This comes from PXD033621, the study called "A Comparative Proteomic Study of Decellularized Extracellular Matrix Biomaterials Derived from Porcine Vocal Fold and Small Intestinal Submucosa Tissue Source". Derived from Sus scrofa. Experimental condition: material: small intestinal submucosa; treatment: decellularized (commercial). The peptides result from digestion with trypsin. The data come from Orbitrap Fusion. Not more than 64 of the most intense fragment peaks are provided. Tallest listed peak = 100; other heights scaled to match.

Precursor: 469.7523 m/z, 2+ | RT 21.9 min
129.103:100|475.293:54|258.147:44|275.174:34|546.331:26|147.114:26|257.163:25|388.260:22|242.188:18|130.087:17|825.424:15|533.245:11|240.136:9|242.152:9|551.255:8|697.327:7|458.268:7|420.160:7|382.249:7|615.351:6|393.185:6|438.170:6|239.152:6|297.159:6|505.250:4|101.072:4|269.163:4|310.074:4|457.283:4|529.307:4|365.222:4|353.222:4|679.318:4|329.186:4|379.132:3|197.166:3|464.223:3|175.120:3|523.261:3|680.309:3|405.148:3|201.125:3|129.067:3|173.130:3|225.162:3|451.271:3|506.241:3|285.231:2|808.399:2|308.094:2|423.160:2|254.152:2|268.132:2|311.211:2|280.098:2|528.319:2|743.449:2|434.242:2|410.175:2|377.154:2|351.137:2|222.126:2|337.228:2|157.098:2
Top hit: LKC(triox)ASIQK
Conf.: likely, 65%
Close rivals: LKC(triox)ASLQK - long shot, 25%
I/L variants: identical fragment masses.
Neutral mass: 937.490 Da
Explained peaks, assuming the first: 147.114 [y1] | 275.174 [y2] | 388.260 [y3] | 475.293 [y4] | 546.331 [y5] | 697.327 [y6] | 825.424 [y7] | 242.188 [b2] | 393.185 [b3] | 464.223 [b4] | 551.255 [b5] | 129.103 [y1-H2O] | 130.087 [y1-NH3] | 257.163 [y2-H2O] | 258.147 [y2-NH3] | 457.283 [y4-H2O] | 458.268 [y4-NH3] | 528.319 [y5-H2O] | 529.307 [y5-NH3] | 679.318 [y6-H2O] | 808.399 [y7-NH3] | 225.162 [b2-NH3] | 533.245 [b5-H2O] | 523.261 [a5] | 173.130 [int(SI-CO)] | 201.125 [int(SI)] | 242.152 [int(IQ)] | 280.098 [int(KC(triox))] | 310.074 [int(C(triox)AS)] | 329.186 [int(SIQ)] | 351.137 [int(KC(triox)A)] | 423.160 [int(C(triox)ASI)] | 438.170 [int(KC(triox)AS)] | 101.072 [Q immonium]